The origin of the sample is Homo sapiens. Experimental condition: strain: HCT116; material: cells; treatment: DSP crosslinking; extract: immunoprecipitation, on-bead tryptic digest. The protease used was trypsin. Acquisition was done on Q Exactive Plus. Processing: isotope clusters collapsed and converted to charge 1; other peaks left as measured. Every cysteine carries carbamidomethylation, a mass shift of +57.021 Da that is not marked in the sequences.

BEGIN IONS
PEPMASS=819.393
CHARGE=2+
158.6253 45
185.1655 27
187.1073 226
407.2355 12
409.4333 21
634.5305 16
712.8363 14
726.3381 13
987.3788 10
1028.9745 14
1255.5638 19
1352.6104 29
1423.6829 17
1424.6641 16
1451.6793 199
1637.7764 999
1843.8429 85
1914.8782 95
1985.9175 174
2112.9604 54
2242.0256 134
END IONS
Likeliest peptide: SGPEEQPRDTASPVPA
Reliability: toss-up, 60%
Other possibilities: nothing close
Precursor neutral mass: 1636.771 Da
Assigned peaks: 187.1073 -> y2+ | 726.3381 -> b14++ | 1255.5638 -> b12+ | 1352.6104 -> b13+ | 1423.6829 -> a14+ | 1451.6793 -> b14+ | 1637.7764 -> prec+